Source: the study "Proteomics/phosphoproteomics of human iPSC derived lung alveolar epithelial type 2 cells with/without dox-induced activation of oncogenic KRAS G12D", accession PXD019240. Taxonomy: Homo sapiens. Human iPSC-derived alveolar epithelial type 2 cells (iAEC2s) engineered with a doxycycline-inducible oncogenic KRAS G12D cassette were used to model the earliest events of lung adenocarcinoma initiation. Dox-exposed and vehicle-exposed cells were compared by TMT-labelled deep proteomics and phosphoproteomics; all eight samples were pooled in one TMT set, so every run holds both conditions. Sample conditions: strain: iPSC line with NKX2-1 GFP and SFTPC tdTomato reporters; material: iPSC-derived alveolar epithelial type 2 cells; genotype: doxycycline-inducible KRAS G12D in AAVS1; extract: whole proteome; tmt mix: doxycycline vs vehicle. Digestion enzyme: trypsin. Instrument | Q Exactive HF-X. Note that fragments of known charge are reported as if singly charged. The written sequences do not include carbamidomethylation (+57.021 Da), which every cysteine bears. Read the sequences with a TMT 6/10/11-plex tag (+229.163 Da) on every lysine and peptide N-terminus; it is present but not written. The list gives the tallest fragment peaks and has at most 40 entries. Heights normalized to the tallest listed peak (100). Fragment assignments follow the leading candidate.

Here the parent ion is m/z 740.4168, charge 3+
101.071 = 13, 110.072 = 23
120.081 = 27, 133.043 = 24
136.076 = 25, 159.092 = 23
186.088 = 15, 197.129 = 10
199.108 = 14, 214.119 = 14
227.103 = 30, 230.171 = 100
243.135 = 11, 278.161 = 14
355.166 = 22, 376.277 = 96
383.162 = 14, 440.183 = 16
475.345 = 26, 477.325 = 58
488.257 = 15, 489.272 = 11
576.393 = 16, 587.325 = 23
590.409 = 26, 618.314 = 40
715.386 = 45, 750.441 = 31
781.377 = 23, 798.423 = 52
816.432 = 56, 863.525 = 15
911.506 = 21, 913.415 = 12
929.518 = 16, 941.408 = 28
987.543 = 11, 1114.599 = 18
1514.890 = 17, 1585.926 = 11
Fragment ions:
376.277,y1 +K
477.325,y2 +T
590.409,y3 +L
750.441,y4 +C
863.525,y5 +L
488.257,b2 +EE
587.325,b3 +V
715.386,b4 +Q
816.432,b5 +T
929.518,b6 +I
1114.599,b8 +GQ
798.423,b5-H2O
911.506,b6-H2O
186.088,int GQ
243.135,int IE
101.071,imm. Q
133.043,imm. C(cam)
230.171,tag ion
Peptide matches:
1) EEVQTIGQIELCLTK (0.99)
Modified residues: only the fixed ones
Molecular formula: C91[13C]8H169N21[15N]2O31S
Calculated monoisotopic mass: 2218.2285 Da
Error: +0.0 ppm
Share of listed intensity explained: 60%
Bonds covered: 11 of 14
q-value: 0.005
Protein: Ribonuclease T2 (RNASET2, O00584)
Location: 191-205
Taxon: Homo sapiens
Order not fixed by the main ion series: E1-E2, G7-Q8, I9-E10